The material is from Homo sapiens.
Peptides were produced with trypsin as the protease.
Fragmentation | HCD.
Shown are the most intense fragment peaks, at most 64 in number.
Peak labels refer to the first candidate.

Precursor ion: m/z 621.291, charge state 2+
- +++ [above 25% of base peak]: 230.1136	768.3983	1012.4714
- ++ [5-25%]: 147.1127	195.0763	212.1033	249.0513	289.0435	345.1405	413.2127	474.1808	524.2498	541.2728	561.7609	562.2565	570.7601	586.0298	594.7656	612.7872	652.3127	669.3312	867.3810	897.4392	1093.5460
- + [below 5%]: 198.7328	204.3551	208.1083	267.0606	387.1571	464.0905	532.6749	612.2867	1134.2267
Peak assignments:
y1	147.1127
y3	413.2127
y4	541.2728
y5	669.3312
y6	768.3983
y7	897.4392
y8	1012.4714
b2	230.1136
b3	345.1405
b4	474.1808
y4-NH3	524.2498
y9-H2O 2+	561.7609
y9-NH3 2+	562.2565
b2-H2O	212.1033
precursor-H2O 2+	612.2867
Sequence: TQDEVQQHEK
Estimated confidence: almost certain
PTMs: none | Elemental formula: C50H80N16O21 | Monoisotopic mass: 1240.5684 Da | Protein match: Coiled-coil domain-containing protein 112 (CCDC112, Q8NEF3) | Order not shown by the fragments: T1-Q2, H8-E9